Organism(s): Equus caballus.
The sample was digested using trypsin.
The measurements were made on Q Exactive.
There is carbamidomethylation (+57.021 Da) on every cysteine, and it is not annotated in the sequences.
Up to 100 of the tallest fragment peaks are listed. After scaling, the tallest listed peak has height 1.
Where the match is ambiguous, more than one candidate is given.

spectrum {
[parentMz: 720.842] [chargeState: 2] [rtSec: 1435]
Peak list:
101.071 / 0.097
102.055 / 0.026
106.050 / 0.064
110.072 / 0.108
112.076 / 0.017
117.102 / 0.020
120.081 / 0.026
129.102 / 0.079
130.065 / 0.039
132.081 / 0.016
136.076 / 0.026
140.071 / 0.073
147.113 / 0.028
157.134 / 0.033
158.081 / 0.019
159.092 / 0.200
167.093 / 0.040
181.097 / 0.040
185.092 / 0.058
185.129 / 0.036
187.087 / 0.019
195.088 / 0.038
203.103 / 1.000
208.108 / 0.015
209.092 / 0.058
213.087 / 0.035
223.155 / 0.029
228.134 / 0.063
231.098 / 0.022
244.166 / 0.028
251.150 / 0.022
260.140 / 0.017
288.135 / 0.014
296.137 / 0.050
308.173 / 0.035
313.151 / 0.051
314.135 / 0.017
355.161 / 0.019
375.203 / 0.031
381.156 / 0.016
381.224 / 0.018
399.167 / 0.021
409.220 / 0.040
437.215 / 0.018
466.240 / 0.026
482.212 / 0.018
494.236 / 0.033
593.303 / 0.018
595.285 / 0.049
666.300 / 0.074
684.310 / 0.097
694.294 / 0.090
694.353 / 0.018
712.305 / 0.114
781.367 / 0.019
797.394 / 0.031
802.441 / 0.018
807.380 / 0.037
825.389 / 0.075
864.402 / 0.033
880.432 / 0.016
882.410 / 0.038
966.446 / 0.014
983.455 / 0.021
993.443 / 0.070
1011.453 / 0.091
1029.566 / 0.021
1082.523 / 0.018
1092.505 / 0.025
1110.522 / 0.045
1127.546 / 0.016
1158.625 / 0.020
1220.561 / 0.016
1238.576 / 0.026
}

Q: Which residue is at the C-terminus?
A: Serine (S)

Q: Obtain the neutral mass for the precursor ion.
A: Taking the proton mass 1.00728 off the m/z and then multiplying by 2 gives 1439.669 Da.

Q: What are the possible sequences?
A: ETWTGHIGEVQPS, probability 99%

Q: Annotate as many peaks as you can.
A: 101.071 (Q immonium), 102.055 (a1), 106.050 (y1), 110.072 (H immonium), 159.092 (W immonium), 167.093 (internal GH-CO), 185.092 (y2-H2O), 195.088 (internal GH), 203.103 (y2), 213.087 (b2-H2O), 223.155 (internal HI-CO), 228.134 (internal VQ), 231.098 (b2), 251.150 (internal HI), 260.140 (internal TW-CO), 288.135 (internal TW), 296.137 (internal TGH), 308.173 (internal GHI), 313.151 (y3-H2O), 314.135 (y3-NH3), 399.167 (b3-H2O), 409.220 (internal TGHI), 437.215 (internal HIGE), 482.212 (internal WTGH), 684.310 (a6), 694.294 (b6-H2O), 712.305 (b6), 797.394 (a7), 807.380 (b7-H2O), 825.389 (b7), 864.402 (b8-H2O), 882.410 (b8), 983.455 (a9), 993.443 (b9-H2O), 1011.453 (b9), 1082.523 (a10), 1092.505 (b10-H2O), 1110.522 (b10), 1220.561 (b11-H2O), 1238.576 (b11)

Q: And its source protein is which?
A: Prothrombin (F2, F7BFJ1), residues 509 to 521.

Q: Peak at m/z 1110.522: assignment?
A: At m/z 1110.522 the ion is b10, which denotes the first 10 residues (ETWTGHIGEV), charge 1+.

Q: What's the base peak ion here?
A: The ion y2 gives the peak at m/z 203.103; it corresponds to the last 2 residues (PS), charge 1+.

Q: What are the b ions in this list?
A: b2, b6, b7, b8, b9, b10 and b11.